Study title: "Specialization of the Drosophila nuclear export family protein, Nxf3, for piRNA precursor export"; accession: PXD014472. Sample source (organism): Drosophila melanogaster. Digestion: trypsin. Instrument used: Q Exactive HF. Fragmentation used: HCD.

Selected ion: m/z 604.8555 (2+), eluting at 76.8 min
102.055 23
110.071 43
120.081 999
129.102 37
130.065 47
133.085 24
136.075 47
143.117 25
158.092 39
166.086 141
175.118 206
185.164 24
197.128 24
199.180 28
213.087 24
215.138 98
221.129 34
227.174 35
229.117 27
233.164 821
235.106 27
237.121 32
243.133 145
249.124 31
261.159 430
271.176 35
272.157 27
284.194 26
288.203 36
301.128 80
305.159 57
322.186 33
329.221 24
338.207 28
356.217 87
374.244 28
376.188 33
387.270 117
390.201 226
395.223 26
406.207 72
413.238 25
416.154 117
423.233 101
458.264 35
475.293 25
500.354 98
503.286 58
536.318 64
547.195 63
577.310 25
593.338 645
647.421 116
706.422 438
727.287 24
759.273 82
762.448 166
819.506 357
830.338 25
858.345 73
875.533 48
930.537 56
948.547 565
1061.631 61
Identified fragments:
y1 175.12
y2 322.19
y3 423.23
y4 536.32
y5 593.34
y6 706.42
y7 819.51
y8 948.55
y9 1061.63
b2 261.16
b3 390.20
b4 503.29
y1-17 158.09
y2-17 305.16
y3-17 406.21
y8-18 930.54
a2 233.16
a4 475.29
internal IT-18 197.13
internal LL-28 199.18
internal IT 215.14
internal TF-28 221.13
internal LL 227.17
internal LE 243.13
internal TF 249.12
internal GIT 272.16
internal LLG 284.19
internal LEL-18 338.21
internal LEL 356.22
internal ELLG 413.24
imm. E 102.06
imm. F 120.08
Match: FLELLGITFR
Estimated probability: 0.99
Formula: C59H93N13O14
Calculated mass: 1207.6965 Da
Precursor mass error: -0.0 ppm
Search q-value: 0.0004
Organism: Drosophila melanogaster
Observed mass: 1207.696 Da
Order taken from the database: none